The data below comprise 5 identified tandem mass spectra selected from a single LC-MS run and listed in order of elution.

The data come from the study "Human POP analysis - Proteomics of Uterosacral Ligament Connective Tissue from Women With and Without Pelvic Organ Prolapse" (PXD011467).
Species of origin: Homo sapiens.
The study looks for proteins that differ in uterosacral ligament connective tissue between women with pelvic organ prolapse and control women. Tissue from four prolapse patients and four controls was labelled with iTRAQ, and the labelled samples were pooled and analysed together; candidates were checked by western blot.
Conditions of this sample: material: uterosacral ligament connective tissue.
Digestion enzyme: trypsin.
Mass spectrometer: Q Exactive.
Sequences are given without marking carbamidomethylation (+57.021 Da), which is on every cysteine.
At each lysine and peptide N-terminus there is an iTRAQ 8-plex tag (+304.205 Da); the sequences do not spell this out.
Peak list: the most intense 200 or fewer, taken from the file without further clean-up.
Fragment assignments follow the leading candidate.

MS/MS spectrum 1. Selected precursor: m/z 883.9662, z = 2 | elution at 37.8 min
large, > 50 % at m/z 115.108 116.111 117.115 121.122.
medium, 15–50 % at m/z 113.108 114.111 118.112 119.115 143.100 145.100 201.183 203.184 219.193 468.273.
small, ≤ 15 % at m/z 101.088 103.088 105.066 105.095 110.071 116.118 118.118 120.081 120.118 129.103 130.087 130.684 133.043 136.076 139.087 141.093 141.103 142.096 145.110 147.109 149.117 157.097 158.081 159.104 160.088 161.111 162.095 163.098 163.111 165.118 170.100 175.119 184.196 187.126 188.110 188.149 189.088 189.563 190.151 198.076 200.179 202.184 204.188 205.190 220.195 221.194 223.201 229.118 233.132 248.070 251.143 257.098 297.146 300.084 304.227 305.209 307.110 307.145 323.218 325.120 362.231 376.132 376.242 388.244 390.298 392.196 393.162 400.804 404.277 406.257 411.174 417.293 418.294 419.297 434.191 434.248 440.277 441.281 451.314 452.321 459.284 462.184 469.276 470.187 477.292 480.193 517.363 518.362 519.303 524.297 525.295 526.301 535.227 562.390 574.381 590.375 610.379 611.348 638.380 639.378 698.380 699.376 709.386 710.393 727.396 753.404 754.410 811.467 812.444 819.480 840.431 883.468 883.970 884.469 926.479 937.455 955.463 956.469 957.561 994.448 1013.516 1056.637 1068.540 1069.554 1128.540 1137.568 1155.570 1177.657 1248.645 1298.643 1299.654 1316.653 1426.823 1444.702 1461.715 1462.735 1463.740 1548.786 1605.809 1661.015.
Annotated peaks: y1 451.314; y2 611.348; y3 698.380; y4 811.467; y5 926.479; y6 1013.516; y7 1128.540; y9 1298.643; b1 468.273; b2 525.295; b3 638.380; b4 753.404; b5 840.431; b6 955.463; b7 1068.540; b8 1155.570; b6-H2O 937.455; b8-H2O 1137.568; a1 440.277; a3 610.379; a5 812.444; C(cam) immonium 133.043; Y immonium 136.076; cleaved tag 305.209; tag reporter 113.108; tag reporter 114.111; tag reporter 115.108; tag reporter 116.111; tag reporter 116.118; tag reporter 117.115; tag reporter 118.112; tag reporter 118.118; tag reporter 119.115; tag reporter 120.118; tag reporter 121.122; a1 isotope 441.281; y1 isotope 452.321; b1 isotope 469.276; b2 isotope 526.301; b3 isotope 639.378; b4 isotope 754.410; b6 isotope 956.469; y9 isotope 1299.654
Sequence: YGLDSDLSCK selected as M+1
Estimated probability: 0.99
Not ruled out: none

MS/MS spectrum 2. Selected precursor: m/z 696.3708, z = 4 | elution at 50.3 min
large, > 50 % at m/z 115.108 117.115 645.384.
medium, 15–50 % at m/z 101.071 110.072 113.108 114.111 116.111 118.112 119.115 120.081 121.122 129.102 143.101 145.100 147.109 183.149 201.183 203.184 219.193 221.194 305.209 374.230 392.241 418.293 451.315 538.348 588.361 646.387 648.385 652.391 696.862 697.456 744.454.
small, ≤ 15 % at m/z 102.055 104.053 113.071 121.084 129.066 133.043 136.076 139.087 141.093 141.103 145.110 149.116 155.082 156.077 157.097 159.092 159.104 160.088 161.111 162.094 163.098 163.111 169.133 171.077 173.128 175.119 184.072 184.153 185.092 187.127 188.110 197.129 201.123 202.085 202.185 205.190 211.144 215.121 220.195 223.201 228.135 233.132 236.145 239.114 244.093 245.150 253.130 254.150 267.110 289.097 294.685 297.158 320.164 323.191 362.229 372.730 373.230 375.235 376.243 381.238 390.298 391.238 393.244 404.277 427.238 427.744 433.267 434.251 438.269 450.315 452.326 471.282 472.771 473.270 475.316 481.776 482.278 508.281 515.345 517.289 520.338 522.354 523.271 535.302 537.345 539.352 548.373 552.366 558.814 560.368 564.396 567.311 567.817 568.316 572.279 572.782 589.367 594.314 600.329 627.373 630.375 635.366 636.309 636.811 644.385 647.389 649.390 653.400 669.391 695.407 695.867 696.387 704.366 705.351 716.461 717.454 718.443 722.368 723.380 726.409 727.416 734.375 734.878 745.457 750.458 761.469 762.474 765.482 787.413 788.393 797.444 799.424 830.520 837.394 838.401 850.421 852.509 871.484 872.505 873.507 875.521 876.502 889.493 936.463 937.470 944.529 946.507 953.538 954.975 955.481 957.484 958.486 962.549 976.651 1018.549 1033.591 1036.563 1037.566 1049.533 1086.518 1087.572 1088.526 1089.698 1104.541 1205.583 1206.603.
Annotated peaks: y1 451.315; y2 538.348; y3 669.391; y4 726.409; y5 797.444; y6 957.484; y7 1104.541; y8 1205.583; y14++ 954.975; b1 392.241; b3 588.361; b4 645.384; b5 744.454; b6 872.505; y2-H2O 520.338; y7-H2O 1086.518; y17-NH3++ 1088.526; b2-H2O 471.282; b4-H2O 627.373; a3 560.368; a5 716.461; precursor++++ 695.867; PVG internal 254.150; CAG internal 289.097; VQPI internal 438.269; PILNE internal 567.311; PILNEH internal 704.366; Q immonium 101.071; E immonium 102.055; M immonium 104.053; H immonium 110.072; C(cam) immonium 133.043; cleaved tag 305.209; tag reporter 113.108; tag reporter 114.111; tag reporter 115.108; tag reporter 116.111; tag reporter 117.115; tag reporter 118.112; tag reporter 119.115; tag reporter 121.122; b1 isotope 393.244; y2 isotope 539.352; PILNE internal isotope 568.316; b3 isotope 589.367; b4 isotope 646.387; b4 2nd isotope 647.389; y4 isotope 727.416; b5 isotope 745.457; b6 isotope 873.507; y14++ isotope 955.481; y6 isotope 958.486
Sequence: SPVGVQPILNEHTFCAGMSK selected as M+2
Estimated probability: 0.95
Not ruled out: none

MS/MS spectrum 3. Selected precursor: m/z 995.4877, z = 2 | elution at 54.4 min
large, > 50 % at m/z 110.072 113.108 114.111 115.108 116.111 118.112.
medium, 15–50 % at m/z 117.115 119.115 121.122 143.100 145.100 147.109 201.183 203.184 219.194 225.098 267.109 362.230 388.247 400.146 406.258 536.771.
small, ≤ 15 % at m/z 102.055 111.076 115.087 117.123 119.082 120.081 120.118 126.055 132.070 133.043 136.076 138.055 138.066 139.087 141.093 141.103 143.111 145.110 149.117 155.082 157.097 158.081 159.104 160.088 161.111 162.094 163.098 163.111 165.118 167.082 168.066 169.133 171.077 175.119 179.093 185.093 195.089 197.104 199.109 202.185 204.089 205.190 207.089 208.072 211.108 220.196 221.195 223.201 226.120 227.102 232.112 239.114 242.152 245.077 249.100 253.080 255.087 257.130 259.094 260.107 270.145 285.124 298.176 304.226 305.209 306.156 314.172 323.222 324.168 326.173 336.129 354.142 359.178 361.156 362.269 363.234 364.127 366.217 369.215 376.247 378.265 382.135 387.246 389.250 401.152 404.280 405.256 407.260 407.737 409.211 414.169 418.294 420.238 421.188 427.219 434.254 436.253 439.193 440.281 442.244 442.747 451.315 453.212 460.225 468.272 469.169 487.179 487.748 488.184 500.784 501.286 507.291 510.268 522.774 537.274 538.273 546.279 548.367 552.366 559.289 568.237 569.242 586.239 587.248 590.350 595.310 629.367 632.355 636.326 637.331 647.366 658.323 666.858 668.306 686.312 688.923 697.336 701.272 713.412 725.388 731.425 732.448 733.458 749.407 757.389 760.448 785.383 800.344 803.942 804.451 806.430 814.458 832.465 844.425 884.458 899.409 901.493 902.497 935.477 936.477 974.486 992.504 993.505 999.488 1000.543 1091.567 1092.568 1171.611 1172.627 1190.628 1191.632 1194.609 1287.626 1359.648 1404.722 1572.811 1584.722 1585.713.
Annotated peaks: y3 400.146; y4 487.179; y5 586.239; y6 701.272; y7 800.344; y8 899.409; y14 1584.722; b1 406.258; b3 632.355; b4 731.425; b5 832.465; b6 992.504; b7 1091.567; b8 1190.628; b10 1404.722; y2-H2O 245.077; y3-H2O 382.135; y4-H2O 469.169; y5-H2O 568.237; b4-H2O 713.412; b5-H2O 814.458; b6-H2O 974.486; b8-H2O 1172.627; b12-H2O 1572.811; a1 378.265; VSH-H2O internal 306.156; VVD internal 314.172; VSH internal 324.168; PEV internal 326.173; SHE-H2O internal 336.129; SHE internal 354.142; VTC internal 361.156; PEVT internal 427.219; DVSH internal 439.193; VSHE internal 453.212; VTCV internal 460.225; PEVTC internal 587.248; PEVTCV internal 686.312; E immonium 102.055; H immonium 110.072; C(cam) immonium 133.043; tag reporter 113.108; tag reporter 114.111; tag reporter 115.108; tag reporter 116.111; tag reporter 117.115; tag reporter 117.123; tag reporter 118.112; tag reporter 119.115; tag reporter 120.118; tag reporter 121.122; H immonium isotope 111.076; y3 isotope 401.152; b1 isotope 407.260; y4 isotope 488.184; y5-H2O isotope 569.242; b6 isotope 993.505; b7 isotope 1092.568; b8 isotope 1191.632; y14 isotope 1585.713
Sequence: TPEVTCVVVDVSHED
Estimated probability: 0.99
Not ruled out: none

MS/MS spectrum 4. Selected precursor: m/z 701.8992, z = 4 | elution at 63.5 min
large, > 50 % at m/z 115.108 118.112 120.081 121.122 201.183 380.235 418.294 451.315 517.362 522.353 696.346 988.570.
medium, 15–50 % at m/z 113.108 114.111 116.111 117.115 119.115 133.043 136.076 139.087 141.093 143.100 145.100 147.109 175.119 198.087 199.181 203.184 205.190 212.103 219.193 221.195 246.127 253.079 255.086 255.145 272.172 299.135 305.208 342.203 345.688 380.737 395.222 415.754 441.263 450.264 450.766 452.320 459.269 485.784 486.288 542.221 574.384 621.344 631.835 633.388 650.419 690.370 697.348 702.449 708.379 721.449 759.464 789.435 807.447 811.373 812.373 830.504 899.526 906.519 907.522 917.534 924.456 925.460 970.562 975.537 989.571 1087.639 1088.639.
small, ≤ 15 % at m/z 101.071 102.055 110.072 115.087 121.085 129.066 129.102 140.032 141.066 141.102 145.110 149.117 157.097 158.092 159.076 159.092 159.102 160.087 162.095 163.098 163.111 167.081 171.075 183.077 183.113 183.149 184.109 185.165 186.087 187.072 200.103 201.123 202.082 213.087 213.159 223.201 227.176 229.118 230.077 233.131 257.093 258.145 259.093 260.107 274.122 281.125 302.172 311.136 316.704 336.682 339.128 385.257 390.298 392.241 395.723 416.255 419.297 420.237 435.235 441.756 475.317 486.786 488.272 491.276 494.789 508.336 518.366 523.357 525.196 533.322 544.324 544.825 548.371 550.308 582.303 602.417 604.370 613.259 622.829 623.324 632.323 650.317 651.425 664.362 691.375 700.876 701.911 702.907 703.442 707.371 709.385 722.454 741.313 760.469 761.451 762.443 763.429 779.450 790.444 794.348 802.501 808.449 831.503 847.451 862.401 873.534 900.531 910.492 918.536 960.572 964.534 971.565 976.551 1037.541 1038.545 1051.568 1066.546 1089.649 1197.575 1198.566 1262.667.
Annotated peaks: y1 451.315; y2 522.353; y3 650.419; y4 721.449; y7 964.534; y8 1051.568; y10 1262.667; y10++ 631.835; b1 418.294; b2 517.362; b3 574.384; b5 759.464; b6 830.504; b7 917.534; b8 988.570; b9 1087.639; y3-NH3 633.388; y4-H2O 703.442; y10-H2O++ 622.829; y10-NH3++ 623.324; b7-H2O 899.526; b8-H2O 970.562; a1 390.298; a8 960.572; SGG internal 202.082; SAV internal 258.145; PNS-H2O internal 281.125; PNS internal 299.135; LLD internal 342.203; PNSGGE internal 542.221; Q immonium 101.071; E immonium 102.055; tag reporter 113.108; tag reporter 114.111; tag reporter 115.108; tag reporter 116.111; tag reporter 117.115; tag reporter 118.112; tag reporter 119.115; tag reporter 121.122; b1 isotope 419.297; y1 isotope 452.320; b2 isotope 518.366; y2 isotope 523.357; y3 isotope 651.425; y4 isotope 722.454; b5 isotope 760.469; b6 isotope 831.503; b7-H2O isotope 900.531; b7 isotope 918.536; b8-H2O isotope 971.565; b8 isotope 989.571; b9 isotope 1088.639; b9 2nd isotope 1089.649
Sequence: LVGQGASAVLLDLPNSGGEAQAK selected as M+1
Estimated probability: 0.98
Not ruled out: none

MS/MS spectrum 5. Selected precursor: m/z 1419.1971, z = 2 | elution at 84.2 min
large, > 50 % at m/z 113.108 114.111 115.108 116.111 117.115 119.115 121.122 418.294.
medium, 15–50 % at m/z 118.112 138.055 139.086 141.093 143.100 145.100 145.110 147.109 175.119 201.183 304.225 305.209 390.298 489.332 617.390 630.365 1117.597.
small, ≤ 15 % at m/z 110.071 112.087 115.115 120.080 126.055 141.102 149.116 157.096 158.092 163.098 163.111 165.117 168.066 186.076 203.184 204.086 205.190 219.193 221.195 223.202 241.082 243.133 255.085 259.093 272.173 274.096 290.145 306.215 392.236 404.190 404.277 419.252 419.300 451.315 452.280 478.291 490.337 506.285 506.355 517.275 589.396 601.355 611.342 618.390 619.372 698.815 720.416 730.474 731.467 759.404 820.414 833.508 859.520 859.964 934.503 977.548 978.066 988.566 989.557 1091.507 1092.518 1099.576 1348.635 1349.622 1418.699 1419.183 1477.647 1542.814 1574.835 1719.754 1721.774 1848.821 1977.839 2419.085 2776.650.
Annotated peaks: y1 175.119; y2 290.145; y3 404.190; y4 517.275; y5 630.365; y6 759.404; y9 1091.507; y11 1348.635; y12 1477.647; y14 1719.754; y15 1848.821; y16 1977.839; y20 2419.085; b1 418.294; b2 489.332; b3 617.390; b4 730.474; b5 859.520; b6 988.566; b7 1117.597; y1-NH3 158.092; b7-H2O 1099.576; a1 390.298; a3 589.396; precursor++ 1418.699; EE-H2O internal 241.082; LE internal 243.133; EE internal 259.093; R-NH3 immonium 112.087; cleaved tag 305.209; tag reporter 113.108; tag reporter 114.111; tag reporter 115.108; tag reporter 115.115; tag reporter 116.111; tag reporter 117.115; tag reporter 118.112; tag reporter 119.115; tag reporter 121.122; cleaved tag isotope 306.215; b1 isotope 419.300; b2 isotope 490.337; b3 isotope 618.390; y9 isotope 1092.518
Sequence: IAQLEEELEEEQSNMELLNDR selected as M+1
Estimated probability: 0.99
Not ruled out: none